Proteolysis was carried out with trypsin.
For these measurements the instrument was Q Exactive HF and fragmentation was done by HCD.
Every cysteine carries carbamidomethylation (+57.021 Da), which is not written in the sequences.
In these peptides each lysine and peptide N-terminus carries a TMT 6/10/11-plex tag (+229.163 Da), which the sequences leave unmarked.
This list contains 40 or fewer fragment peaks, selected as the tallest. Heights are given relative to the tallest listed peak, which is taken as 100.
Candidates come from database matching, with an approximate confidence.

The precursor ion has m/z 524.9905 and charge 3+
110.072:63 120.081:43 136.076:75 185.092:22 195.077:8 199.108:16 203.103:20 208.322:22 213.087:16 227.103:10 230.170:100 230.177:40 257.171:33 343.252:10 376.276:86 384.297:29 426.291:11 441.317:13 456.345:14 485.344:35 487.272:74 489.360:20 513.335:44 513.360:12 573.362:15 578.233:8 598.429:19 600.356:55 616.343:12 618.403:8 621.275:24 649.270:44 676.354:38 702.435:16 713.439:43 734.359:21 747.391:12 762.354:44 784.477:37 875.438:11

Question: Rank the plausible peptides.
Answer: AADLLAYIHK (fairly high); else EQIIELELK (very low)
More than one peptide fits the precursor and some of the fragments.

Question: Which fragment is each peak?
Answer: 110.072 immonium H; 136.076 immonium Y; 230.170 tag ion; 257.171 y2^2; 376.276 y1; 487.272 b3; 513.335 y2; 600.356 b4; 713.439 b5; 784.477 b6

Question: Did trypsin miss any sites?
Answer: No, none.

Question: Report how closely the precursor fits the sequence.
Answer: Theoretical m/z 524.9886; mass error +3.5 ppm.

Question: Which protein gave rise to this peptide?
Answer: Transient receptor potential cation channel subfamily M member 7 (TRPM7, Q96QT4), residues 321 to 330.

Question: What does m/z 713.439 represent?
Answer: m/z 713.439, ion b5, the first 5 residues (AADLL), charge 1+.